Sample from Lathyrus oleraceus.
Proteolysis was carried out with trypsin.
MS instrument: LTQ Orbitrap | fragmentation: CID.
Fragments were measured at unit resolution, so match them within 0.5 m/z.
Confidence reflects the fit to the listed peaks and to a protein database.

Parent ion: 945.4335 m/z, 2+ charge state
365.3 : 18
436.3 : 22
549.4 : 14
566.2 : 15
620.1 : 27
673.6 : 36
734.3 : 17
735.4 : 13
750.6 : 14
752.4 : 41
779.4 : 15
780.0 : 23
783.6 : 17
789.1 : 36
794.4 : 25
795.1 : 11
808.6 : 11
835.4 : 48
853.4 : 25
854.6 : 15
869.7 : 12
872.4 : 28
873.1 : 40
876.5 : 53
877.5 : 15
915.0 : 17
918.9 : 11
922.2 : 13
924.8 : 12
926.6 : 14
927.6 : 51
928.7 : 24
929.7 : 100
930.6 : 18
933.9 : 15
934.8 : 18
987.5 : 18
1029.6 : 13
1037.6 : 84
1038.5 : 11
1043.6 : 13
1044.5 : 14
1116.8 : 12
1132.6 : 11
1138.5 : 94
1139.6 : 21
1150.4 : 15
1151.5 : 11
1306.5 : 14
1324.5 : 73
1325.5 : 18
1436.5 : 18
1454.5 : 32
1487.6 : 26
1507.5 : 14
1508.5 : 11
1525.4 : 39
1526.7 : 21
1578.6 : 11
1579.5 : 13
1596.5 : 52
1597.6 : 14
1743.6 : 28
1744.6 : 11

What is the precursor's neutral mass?
The calculation (m/z − 1.00728) × 2 returns 1888.852 Da.

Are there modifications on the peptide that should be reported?
The answer is no.

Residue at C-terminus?
Lysine (K).

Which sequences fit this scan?
DSAEYWTSDTNALAAFK
Confidence: 0.99

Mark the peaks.
365.3 is y3 | 436.3 is y4 | 549.4 is y5 | 566.2 is b5 | 620.1 is y6 | 734.3 is y7 | 752.4 is b6 | 835.4 is y8 | 853.4 is b7 | 854.6 is b7 iso1 | 922.2 is b8-H2O | 1037.6 is y10 | 1038.5 is y10 iso1 | 1138.5 is y11 | 1139.6 is y11 iso1 | 1306.5 is y12-H2O | 1324.5 is y12 | 1325.5 is y12 iso1 | 1436.5 is b13-H2O | 1454.5 is b13 | 1487.6 is y13 | 1507.5 is b14-H2O | 1525.4 is b14 | 1578.6 is b15-H2O | 1579.5 is b15-NH3 | 1596.5 is b15 | 1597.6 is b15 iso1 | 1743.6 is b16 | 1744.6 is b16 iso1

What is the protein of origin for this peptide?
Lipoxygenase (KIW84_045830, A0A9D4XK01, Pisum sativum), residues 823 to 839.

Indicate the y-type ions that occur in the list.
y3, y4, y5, y6, y7, y8, y10, y11, y12 and y13.

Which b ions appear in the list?
b5, b6, b7, b13, b14, b15 and b16.

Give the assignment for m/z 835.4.
m/z 835.4, ion y8, the last 8 residues (TNALAAFK), charge 1+.